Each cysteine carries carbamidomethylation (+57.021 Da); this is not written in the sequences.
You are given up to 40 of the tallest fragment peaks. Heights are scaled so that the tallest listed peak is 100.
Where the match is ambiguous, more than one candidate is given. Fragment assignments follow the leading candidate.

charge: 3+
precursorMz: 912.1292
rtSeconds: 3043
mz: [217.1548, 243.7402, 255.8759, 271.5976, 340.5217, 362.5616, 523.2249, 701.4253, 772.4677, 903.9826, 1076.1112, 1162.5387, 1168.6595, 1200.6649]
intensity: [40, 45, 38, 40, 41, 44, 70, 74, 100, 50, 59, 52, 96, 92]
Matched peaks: 701.4253 [y7]; 772.4677 [y8]; 1200.6649 [y12]; 523.2249 [b5]; 1162.5387 [b11]
Putative peptide: DHNGVPLQATEVCIADEIAAAADLIK (uncertain)

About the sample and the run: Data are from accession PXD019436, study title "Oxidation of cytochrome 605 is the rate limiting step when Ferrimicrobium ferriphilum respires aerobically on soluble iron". This sample is of Ferrimicrobium acidiphilum DSM 19497 origin. enzyme=trypsin. Acquired on Orbitrap Fusion with HCD.